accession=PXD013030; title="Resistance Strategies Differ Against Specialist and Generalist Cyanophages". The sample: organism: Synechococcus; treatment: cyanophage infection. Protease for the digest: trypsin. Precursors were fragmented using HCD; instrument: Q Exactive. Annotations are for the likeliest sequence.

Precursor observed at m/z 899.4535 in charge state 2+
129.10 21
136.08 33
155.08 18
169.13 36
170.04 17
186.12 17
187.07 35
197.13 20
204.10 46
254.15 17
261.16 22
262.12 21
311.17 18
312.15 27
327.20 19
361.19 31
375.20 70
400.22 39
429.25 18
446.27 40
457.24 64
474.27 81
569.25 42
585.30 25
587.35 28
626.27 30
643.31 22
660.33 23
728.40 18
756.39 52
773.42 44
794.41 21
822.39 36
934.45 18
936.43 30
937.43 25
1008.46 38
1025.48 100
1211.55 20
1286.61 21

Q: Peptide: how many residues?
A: Peptide length = 17 residues.

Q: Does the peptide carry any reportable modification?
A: No, none to report.

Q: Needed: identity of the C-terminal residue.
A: The residue is alanine (A).

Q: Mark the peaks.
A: [(204.10, "y2 +NA"), (400.22, "y4 +PV"), (457.24, "y5 +G"), (585.30, "y6 +Q"), (1025.48, "y10"), (1211.55, "y12 +GE"), (261.16, "b2 +IF"), (375.20, "b3 +N"), (474.27, "b4 +V"), (587.35, "b5 +L"), (773.42, "b7 +GE"), (187.07, "y2-NH3"), (1008.46, "y10-NH3"), (756.39, "b7-NH3"), (446.27, "a4"), (155.08, "internal-GP"), (169.13, "internal-PV-CO"), (197.13, "internal-PV"), (254.15, "internal-GPV"), (262.12, "internal-FN"), (311.17, "internal-PVN"), (312.15, "internal-PVD"), (327.20, "internal-NVL"), (361.19, "internal-FNV"), (569.25, "internal-PVDEQ"), (626.27, "internal-PVDEQG")]

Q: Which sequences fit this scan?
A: IFNVLGEPVDEQGPVNA
ID confidence: 99%
Close rivals: none close

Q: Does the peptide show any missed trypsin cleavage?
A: None present.

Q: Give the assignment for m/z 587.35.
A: It is b5 at m/z 587.35: the first 5 residues (IFNVL), charge 1+.

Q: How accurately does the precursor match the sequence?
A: Compared with the calculated m/z (899.4545), the error amounts to -1.1 ppm.

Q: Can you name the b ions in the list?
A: b2, b3, b4, b5 and b7.